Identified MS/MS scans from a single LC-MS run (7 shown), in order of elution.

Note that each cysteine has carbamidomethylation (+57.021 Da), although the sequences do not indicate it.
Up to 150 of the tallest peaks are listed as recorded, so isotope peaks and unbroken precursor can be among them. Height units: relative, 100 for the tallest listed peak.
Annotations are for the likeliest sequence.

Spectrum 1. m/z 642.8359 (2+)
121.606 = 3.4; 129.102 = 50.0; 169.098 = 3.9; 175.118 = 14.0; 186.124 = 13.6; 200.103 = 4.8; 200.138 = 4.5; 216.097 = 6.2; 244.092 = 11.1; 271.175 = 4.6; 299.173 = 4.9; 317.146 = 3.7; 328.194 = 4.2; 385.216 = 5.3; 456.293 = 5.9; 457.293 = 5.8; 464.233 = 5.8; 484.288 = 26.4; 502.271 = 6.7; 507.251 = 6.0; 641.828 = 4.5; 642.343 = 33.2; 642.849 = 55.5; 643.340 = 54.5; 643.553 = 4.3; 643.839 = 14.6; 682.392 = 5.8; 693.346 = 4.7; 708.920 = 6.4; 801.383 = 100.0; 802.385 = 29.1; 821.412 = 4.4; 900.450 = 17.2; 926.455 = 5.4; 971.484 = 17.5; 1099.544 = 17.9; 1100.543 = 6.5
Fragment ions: [(169.10, "b2-NH3"), (175.12, "y1"), (186.12, "b2"), (200.10, "int. QA"), (216.10, "int. DQ-CO"), (244.09, "int. DQ"), (299.17, "int. GAAV"), (328.19, "int. KGAA"), (385.22, "b5"), (456.29, "a6"), (484.29, "b6"), (502.27, "y4"), (801.38, "y7"), (802.39, "y7 iso1"), (900.45, "y8"), (971.48, "y9"), (1099.54, "y11"), (1100.54, "y11 iso1")]
Top candidate: GKGAAVPSDQQAR - high
Formula: C52H89N19O19
Calculated mass: 1283.6582 Da

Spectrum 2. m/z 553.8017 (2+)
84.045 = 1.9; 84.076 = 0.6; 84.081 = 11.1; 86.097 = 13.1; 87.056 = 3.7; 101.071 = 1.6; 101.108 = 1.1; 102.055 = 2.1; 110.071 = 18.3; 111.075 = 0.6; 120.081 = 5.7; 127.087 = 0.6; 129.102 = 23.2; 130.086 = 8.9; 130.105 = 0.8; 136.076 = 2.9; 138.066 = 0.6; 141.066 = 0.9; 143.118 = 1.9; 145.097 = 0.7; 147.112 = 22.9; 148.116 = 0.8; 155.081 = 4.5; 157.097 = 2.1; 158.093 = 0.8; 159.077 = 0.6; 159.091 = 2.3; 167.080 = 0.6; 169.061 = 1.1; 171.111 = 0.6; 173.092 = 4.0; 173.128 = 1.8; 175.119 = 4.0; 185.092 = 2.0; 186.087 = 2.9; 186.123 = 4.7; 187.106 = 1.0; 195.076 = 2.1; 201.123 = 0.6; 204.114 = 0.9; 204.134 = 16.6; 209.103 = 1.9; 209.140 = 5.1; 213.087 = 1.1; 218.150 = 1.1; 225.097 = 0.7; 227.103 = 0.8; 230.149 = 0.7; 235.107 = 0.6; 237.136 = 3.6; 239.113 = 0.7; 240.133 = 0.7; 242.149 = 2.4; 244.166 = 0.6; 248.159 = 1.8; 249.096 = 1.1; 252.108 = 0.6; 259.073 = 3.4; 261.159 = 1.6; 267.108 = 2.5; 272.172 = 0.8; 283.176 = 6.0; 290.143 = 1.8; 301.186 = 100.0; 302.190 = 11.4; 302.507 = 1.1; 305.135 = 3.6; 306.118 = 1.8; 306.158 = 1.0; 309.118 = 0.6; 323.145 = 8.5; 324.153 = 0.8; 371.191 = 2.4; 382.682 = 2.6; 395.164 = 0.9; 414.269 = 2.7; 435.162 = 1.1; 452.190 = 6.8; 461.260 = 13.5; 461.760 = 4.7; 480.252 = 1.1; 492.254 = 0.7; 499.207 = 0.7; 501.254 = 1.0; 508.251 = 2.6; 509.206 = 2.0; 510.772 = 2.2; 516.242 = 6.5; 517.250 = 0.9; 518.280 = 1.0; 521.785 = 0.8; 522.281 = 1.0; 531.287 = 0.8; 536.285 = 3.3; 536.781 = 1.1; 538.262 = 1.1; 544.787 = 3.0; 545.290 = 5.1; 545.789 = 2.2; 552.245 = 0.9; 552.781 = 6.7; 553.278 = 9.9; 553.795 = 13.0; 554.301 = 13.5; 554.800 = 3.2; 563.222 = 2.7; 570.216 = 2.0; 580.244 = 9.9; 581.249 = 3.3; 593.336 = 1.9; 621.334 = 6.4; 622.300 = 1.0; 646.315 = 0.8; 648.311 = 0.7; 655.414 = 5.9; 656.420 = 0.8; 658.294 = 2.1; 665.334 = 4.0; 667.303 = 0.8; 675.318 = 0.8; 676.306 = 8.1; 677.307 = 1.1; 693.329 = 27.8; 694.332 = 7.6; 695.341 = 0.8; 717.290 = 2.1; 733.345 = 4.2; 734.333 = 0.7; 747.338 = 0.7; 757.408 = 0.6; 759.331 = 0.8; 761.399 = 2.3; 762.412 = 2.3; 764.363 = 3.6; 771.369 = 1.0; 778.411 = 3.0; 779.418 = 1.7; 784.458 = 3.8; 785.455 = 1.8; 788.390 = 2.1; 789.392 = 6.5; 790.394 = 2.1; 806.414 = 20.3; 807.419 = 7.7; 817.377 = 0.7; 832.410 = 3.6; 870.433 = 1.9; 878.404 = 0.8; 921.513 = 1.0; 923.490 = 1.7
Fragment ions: [(84.05, "imm(E-H2O)"), (84.08, "imm(K-NH3)"), (86.10, "imm(L/I)"), (87.06, "imm(N)"), (101.11, "imm(K)"), (102.06, "imm(E)"), (110.07, "imm(H)"), (111.08, "imm(H) iso1"), (127.09, "int. PG-CO"), (129.10, "y1-H2O"), (130.09, "y1-NH3"), (130.11, "y1-H2O iso1"), (147.11, "y1"), (148.12, "y1 iso1"), (155.08, "int. PG"), (158.09, "a2"), (169.06, "b2-NH3"), (186.09, "b2"), (186.12, "y2-H2O"), (187.11, "y2-NH3"), (204.13, "y2"), (239.11, "int. HE-CO"), (242.15, "int. GAL"), (249.10, "int. HE-H2O"), (252.11, "int. NH"), (267.11, "int. HE"), (283.18, "y3-H2O"), (301.19, "y3"), (302.19, "y3 iso1"), (305.14, "b3-H2O"), (306.12, "b3-NH3"), (323.15, "b3"), (371.19, "int. EGAL"), (395.16, "int. HEGA"), (414.27, "y4"), (435.16, "b4-NH3"), (452.19, "b4"), (461.26, "y9++"), (461.76, "y9++ iso1"), (509.21, "b5"), (518.28, "y10++"), (545.29, "prec-NH3++"), (545.79, "prec-NH3++ iso1"), (563.22, "b6-NH3"), (580.24, "b6"), (581.25, "b6 iso1"), (655.41, "y7"), (656.42, "y7 iso1"), (665.33, "a7"), (675.32, "b7-H2O"), (676.31, "b7-NH3"), (677.31, "b7-NH3 iso1"), (693.33, "b7"), (694.33, "b7 iso1"), (695.34, "b7 iso2"), (784.46, "y8"), (785.46, "y8 iso1"), (789.39, "b8-NH3"), (790.39, "b8-NH3 iso1"), (806.41, "b8"), (807.42, "b8 iso1"), (921.51, "y9")]
Top candidate: ANHEGALIPGK - high
Formula: C48H79N15O15
Calculated mass: 1105.5880 Da

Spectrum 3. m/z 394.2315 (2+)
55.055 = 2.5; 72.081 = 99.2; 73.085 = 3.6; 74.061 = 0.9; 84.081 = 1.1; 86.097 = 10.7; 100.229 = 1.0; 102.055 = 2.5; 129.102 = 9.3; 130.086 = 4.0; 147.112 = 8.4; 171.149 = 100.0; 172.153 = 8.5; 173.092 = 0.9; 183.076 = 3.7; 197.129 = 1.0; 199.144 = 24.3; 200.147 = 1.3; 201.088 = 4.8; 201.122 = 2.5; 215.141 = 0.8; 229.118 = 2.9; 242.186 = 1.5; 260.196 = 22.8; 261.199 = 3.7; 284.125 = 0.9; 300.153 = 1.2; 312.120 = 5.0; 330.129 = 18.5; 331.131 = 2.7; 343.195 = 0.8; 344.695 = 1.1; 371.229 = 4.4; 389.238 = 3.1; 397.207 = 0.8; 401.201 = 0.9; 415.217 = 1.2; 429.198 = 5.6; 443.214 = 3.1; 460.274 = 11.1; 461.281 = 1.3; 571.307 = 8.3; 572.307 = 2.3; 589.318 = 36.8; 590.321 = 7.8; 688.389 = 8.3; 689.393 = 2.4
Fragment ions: [(72.08, "imm(V)"), (73.09, "imm(V) iso1"), (84.08, "imm(K-NH3)"), (86.10, "imm(L/I)"), (102.06, "imm(E)"), (129.10, "y1-H2O"), (130.09, "y1-NH3"), (147.11, "y1"), (171.15, "a2"), (172.15, "a2 iso1"), (173.09, "int. EA-CO"), (183.08, "int. EA-H2O"), (199.14, "b2"), (200.15, "b2 iso1"), (201.09, "int. EA"), (201.12, "int. VE-CO"), (229.12, "int. VE"), (242.19, "y2-H2O"), (260.20, "y2"), (261.20, "y2 iso1"), (300.15, "int. VEA"), (312.12, "int. EAE-H2O"), (330.13, "int. EAE"), (331.13, "int. EAE iso1"), (344.70, "y6++"), (371.23, "y3-H2O"), (389.24, "y3"), (429.20, "int. VEAE"), (443.21, "int. EAEI"), (460.27, "y4"), (461.28, "y4 iso1"), (571.31, "y5-H2O"), (572.31, "y5-H2O iso1"), (589.32, "y5"), (590.32, "y5 iso1"), (688.39, "y6"), (689.39, "y6 iso1")]
Top candidate: VVEAEIK - high
Formula: C35H62N8O12
Calculated mass: 786.4487 Da

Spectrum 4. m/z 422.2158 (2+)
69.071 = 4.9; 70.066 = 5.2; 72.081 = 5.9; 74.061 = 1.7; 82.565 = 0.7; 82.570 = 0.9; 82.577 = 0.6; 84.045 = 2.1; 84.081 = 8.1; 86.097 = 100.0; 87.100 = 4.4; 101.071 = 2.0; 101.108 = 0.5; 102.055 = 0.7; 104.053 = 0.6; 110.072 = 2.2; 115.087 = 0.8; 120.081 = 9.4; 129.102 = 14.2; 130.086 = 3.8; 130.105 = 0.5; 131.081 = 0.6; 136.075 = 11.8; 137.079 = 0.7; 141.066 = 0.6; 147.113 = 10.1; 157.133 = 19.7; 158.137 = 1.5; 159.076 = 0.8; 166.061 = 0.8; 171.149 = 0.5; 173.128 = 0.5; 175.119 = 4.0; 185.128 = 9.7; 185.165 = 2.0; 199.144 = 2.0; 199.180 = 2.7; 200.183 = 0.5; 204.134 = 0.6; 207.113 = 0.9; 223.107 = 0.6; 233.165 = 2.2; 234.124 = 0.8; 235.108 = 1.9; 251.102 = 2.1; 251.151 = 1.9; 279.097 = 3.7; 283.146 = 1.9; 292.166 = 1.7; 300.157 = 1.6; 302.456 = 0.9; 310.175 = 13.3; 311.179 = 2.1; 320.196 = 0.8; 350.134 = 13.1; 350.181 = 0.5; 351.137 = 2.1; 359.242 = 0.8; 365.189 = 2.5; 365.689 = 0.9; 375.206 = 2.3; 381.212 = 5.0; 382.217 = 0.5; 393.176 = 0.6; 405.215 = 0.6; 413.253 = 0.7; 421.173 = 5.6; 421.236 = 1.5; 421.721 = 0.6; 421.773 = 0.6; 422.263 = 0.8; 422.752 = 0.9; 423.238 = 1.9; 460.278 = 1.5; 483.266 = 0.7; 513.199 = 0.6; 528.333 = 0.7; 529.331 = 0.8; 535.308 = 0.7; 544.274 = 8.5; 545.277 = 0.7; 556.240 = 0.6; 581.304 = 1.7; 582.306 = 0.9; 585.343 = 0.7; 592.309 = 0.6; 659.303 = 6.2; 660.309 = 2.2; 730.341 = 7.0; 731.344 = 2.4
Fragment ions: [(84.08, "imm(K-NH3)"), (86.10, "imm(L/I)"), (87.10, "imm(L/I) iso1"), (101.11, "imm(K)"), (129.10, "y1-H2O"), (130.09, "y1-NH3"), (130.11, "y1-H2O iso1"), (136.08, "imm(Y)"), (137.08, "imm(Y) iso1"), (147.11, "y1"), (157.13, "a2"), (158.14, "a2 iso1"), (185.13, "b2"), (207.11, "int. YA-CO"), (235.11, "int. YA"), (251.10, "int. DY-CO"), (279.10, "int. DY"), (292.17, "y2-H2O"), (300.16, "b3"), (310.18, "y2"), (311.18, "y2 iso1"), (350.13, "int. ADY"), (351.14, "int. ADY iso1"), (381.21, "y3"), (382.22, "y3 iso1"), (421.17, "int. ADYA"), (513.20, "int. DYAY"), (544.27, "y4"), (545.28, "y4 iso1"), (659.30, "y5"), (660.31, "y5 iso1"), (730.34, "y6"), (731.34, "y6 iso1")]
Top candidate: IADYAYK - high
Formula: C40H58N8O12
Calculated mass: 842.4174 Da

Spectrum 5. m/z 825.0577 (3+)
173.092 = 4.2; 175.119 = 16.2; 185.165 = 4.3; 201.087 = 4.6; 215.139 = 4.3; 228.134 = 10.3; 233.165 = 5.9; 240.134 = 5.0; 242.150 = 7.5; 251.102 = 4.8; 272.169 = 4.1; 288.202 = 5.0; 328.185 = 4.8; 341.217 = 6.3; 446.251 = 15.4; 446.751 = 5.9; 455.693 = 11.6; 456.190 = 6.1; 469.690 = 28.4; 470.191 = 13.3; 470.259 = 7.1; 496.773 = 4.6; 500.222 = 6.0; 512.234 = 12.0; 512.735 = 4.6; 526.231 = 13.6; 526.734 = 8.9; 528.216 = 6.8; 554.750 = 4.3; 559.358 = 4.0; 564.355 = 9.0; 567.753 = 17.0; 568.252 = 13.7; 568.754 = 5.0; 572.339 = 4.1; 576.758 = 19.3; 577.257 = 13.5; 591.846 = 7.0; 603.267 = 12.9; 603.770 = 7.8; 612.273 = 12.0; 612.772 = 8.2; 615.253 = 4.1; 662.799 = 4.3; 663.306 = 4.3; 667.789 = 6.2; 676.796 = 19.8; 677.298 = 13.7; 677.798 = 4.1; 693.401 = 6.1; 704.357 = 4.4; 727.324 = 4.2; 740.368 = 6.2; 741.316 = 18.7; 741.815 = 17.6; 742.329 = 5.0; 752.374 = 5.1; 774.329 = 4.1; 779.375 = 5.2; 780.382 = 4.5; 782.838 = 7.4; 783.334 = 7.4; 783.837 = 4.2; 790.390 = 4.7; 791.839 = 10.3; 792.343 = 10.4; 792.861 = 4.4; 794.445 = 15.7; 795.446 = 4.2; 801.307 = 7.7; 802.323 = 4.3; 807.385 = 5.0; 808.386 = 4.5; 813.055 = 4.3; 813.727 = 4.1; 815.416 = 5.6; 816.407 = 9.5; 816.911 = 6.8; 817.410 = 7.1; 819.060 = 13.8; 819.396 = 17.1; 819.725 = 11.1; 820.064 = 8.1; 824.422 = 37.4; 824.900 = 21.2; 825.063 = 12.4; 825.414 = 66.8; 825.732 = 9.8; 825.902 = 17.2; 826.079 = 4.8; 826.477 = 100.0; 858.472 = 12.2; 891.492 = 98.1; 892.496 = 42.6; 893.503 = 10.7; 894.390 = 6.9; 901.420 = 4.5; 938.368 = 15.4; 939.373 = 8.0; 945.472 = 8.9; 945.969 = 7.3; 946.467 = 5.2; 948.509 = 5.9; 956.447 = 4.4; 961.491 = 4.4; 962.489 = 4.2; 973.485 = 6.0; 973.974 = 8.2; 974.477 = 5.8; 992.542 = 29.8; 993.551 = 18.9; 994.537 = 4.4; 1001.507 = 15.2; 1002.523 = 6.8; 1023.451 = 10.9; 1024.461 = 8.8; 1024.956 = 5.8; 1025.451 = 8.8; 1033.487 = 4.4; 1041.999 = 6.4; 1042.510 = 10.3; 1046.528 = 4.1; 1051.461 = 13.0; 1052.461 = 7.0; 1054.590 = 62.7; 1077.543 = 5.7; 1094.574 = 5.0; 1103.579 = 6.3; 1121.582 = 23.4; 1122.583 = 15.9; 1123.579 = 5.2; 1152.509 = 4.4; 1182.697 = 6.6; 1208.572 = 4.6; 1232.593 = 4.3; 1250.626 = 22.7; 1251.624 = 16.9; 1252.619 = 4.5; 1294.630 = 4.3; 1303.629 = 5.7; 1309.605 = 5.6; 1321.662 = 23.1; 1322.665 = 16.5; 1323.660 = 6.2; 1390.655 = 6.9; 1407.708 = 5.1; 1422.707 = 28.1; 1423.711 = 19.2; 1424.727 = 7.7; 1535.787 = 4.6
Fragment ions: [(173.09, "int. TA"), (175.12, "y1"), (201.09, "int. AE"), (215.14, "int. LT"), (288.20, "y2"), (446.25, "y7++"), (446.75, "y7++ iso1"), (469.69, "b8++"), (470.19, "b8++ iso1"), (496.77, "y8++"), (500.22, "a4"), (526.23, "b9++"), (526.73, "b9++ iso1"), (528.22, "b4"), (564.36, "y4"), (567.75, "b10-H2O++"), (568.25, "b10-H2O++ iso1"), (568.75, "b10-H2O++ iso2"), (576.76, "b10++"), (577.26, "b10++ iso1"), (603.27, "b11-H2O++"), (603.77, "b11-H2O++ iso1"), (612.27, "b11++"), (612.77, "b11++ iso1"), (615.25, "b5"), (667.79, "b12-H2O++"), (676.80, "b12++"), (677.30, "b12++ iso1"), (677.80, "b12++ iso2"), (693.40, "y5"), (741.32, "b13++"), (741.82, "b13++ iso1"), (782.84, "b14-H2O++"), (783.33, "b14-H2O++ iso1"), (783.84, "b14-H2O++ iso2"), (791.84, "b14++"), (792.34, "b14++ iso1"), (794.45, "y6"), (795.45, "y6 iso1"), (801.31, "b7"), (819.06, "prec-H2O+++"), (819.40, "prec-H2O+++ iso1"), (819.73, "prec-H2O+++ iso2"), (820.06, "prec-H2O+++ iso3"), (825.06, "prec+++"), (891.49, "y7"), (892.50, "y7 iso1"), (893.50, "y7 iso2"), (938.37, "b8"), (939.37, "b8 iso1"), (973.49, "y17++"), (992.54, "y8"), (993.55, "y8 iso1"), (1033.49, "y18-NH3++"), (1042.00, "y18++"), (1042.51, "y18++ iso1"), (1051.46, "b9"), (1052.46, "b9 iso1"), (1103.58, "y9-H2O"), (1121.58, "y9"), (1122.58, "y9 iso1"), (1123.58, "y9 iso2"), (1152.51, "b10"), (1250.63, "y10"), (1251.62, "y10 iso1"), (1252.62, "y10 iso2"), (1321.66, "y11"), (1322.67, "y11 iso1"), (1323.66, "y11 iso2"), (1422.71, "y12"), (1423.71, "y12 iso1"), (1535.79, "y13")]
Top candidate: FDQHSGEHLTAEETPTEYLIR - high
Formula: C108H161N29O38
Calculated mass: 2472.1557 Da

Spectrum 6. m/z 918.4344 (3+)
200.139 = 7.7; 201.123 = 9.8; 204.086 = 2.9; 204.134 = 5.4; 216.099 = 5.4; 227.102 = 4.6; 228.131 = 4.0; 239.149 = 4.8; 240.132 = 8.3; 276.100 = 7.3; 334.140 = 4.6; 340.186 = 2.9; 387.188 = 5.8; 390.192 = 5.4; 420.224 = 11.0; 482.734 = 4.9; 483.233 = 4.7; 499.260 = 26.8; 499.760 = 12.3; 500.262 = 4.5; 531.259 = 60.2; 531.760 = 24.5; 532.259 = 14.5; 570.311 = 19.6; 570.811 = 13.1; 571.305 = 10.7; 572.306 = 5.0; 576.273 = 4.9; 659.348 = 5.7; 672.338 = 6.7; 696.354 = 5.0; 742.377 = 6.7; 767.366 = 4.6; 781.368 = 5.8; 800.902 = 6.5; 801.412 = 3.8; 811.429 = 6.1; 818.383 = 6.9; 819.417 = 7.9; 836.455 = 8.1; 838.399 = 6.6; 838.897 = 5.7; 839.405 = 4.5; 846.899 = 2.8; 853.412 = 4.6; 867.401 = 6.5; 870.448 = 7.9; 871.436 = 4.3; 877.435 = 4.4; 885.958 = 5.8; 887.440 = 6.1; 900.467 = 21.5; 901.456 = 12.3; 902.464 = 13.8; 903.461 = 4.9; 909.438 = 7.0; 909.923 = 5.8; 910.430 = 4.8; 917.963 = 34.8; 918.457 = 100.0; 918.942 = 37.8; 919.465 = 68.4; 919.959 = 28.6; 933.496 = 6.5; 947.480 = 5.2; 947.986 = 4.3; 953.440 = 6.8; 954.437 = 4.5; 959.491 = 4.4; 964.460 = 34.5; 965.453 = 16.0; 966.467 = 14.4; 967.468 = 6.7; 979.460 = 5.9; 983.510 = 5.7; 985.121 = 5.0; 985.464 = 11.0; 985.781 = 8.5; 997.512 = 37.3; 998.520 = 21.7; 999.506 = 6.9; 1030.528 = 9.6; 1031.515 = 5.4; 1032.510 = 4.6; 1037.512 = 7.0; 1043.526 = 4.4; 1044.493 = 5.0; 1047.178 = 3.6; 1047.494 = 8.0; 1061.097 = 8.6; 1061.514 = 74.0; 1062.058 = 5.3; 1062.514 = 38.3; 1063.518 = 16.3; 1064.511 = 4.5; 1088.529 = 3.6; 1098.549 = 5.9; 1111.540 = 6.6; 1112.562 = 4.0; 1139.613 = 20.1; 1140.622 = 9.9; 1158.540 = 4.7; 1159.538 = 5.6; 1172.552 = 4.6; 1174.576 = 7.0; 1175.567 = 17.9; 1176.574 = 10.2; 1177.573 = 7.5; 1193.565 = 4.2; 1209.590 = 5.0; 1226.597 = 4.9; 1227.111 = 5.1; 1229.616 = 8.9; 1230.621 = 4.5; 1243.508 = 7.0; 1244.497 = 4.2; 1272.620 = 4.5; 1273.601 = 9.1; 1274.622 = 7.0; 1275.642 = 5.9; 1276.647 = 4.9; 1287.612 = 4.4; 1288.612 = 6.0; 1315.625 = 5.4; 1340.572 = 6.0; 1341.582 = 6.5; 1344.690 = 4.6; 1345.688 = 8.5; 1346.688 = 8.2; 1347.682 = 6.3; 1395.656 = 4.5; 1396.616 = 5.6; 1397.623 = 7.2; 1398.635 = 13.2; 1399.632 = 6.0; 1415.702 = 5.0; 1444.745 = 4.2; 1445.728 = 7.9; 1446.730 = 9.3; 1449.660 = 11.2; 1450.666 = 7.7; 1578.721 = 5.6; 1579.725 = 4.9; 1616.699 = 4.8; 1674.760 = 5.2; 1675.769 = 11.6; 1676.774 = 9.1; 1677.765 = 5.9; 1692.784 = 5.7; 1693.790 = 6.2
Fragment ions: [(200.14, "y2-H2O"), (201.12, "y2-NH3"), (239.15, "b2-H2O"), (240.13, "b2-NH3"), (340.19, "int. PEL"), (420.22, "b3"), (482.73, "y9++"), (483.23, "y9++ iso1"), (499.26, "b4-H2O"), (500.26, "b4-H2O iso1"), (531.26, "y10++"), (531.76, "y10++ iso1"), (532.26, "y10++ iso2"), (696.35, "int. PELQID"), (742.38, "b6-NH3"), (781.37, "b13-NH3++"), (846.90, "b14++"), (867.40, "y8"), (900.47, "y9-CH4SO"), (964.46, "y9"), (983.51, "b8-NH3"), (997.51, "y10-CH4SO"), (998.52, "y10-CH4SO iso1"), (1044.49, "y10-NH3"), (1061.51, "y10"), (1062.51, "y10 iso1"), (1063.52, "y10 iso2"), (1098.55, "b9-NH3"), (1158.54, "y11-NH3"), (1159.54, "y11-NH3 iso1"), (1175.57, "y11"), (1176.57, "y11 iso1"), (1177.57, "y11 iso2"), (1274.62, "y12-CH4SO"), (1674.76, "b14-H2O"), (1675.77, "b14-NH3"), (1676.77, "b14-NH3 iso1"), (1677.77, "b14-NH3 iso2"), (1692.78, "b14"), (1693.79, "b14 iso1")]
Top candidate: QKYPELQIDGENYNPPGANM[+15.9949]M[+15.9949]LAK - fairly high
Formula: C119H185N31O40S2
Calculated mass: 2752.2837 Da

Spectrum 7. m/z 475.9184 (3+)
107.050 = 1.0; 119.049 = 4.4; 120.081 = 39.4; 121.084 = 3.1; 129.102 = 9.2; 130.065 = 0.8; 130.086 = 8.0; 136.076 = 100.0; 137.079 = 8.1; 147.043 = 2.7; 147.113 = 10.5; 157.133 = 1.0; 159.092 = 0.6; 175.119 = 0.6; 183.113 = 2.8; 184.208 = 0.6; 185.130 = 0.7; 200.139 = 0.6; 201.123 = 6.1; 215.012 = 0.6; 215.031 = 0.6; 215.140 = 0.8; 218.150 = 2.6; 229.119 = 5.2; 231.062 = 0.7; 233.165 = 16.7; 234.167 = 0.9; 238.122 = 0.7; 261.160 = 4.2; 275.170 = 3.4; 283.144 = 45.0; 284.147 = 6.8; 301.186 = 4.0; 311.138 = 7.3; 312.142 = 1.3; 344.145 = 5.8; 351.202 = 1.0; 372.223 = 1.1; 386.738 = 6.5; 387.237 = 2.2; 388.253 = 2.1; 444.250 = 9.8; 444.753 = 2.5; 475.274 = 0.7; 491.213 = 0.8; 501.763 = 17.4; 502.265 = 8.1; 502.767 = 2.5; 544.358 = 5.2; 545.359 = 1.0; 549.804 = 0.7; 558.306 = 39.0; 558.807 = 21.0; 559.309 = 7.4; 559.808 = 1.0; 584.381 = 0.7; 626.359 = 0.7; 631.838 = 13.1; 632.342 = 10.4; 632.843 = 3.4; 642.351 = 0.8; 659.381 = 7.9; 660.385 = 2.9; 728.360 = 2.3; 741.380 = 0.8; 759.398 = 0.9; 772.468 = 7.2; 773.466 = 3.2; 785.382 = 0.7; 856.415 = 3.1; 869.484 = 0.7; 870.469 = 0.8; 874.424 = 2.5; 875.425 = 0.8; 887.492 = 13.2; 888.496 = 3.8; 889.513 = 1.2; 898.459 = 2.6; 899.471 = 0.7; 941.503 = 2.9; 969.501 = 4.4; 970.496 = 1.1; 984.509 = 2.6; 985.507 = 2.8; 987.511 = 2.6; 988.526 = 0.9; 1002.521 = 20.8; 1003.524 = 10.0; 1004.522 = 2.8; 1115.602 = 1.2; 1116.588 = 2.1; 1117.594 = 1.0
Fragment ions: [(120.08, "imm(F)"), (121.08, "imm(F) iso1"), (129.10, "y1-H2O"), (130.09, "y1-NH3"), (136.08, "imm(Y)"), (137.08, "imm(Y) iso1"), (147.11, "y1"), (200.14, "y2-H2O"), (201.12, "y2-NH3"), (218.15, "y2"), (229.12, "int. LD"), (231.06, "int. DD"), (233.17, "int. FL-CO"), (234.17, "int. FL-CO iso1"), (261.16, "int. FL"), (275.17, "y3"), (283.14, "a2"), (284.15, "a2 iso1"), (311.14, "b2"), (312.14, "b2 iso1"), (344.15, "int. LDD"), (386.74, "y7++"), (387.24, "y7++ iso1"), (388.25, "y4"), (444.25, "y8++"), (444.75, "y8++ iso1"), (491.21, "int. FLDD"), (501.76, "y9++"), (502.27, "y9++ iso1"), (502.77, "y9++ iso2"), (544.36, "y5"), (545.36, "y5 iso1"), (558.31, "y10++"), (558.81, "y10++ iso1"), (559.31, "y10++ iso2"), (559.81, "y10++ iso3"), (631.84, "y11++"), (632.34, "y11++ iso1"), (632.84, "y11++ iso2"), (642.35, "y6-NH3"), (659.38, "y6"), (660.39, "y6 iso1"), (772.47, "y7"), (773.47, "y7 iso1"), (869.48, "y8-H2O"), (870.47, "y8-NH3"), (887.49, "y8"), (888.50, "y8 iso1"), (984.51, "y9-H2O"), (985.51, "y9-H2O iso1"), (1002.52, "y9"), (1003.52, "y9 iso1"), (1004.52, "y9 iso2"), (1115.60, "y10")]
Top candidate: YFLDDLDRLGAK - high
Formula: C65H100N16O20
Calculated mass: 1424.7300 Da

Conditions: The sample derives from Nasonia vitripennis. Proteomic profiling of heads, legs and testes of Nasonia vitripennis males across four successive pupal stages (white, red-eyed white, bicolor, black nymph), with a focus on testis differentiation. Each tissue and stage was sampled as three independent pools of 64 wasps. Tissues crushed in liquid nitrogen, lysed in PBS with 0.1% SDS and protease inhibitors; 15 µg short-run SDS-PAGE, single band in-gel reduced, alkylated, trypsin-digested; label-free nanoLC-MS/MS on Q Exactive HF. Protease used: trypsin. Instrument for these spectra: Q Exactive HF.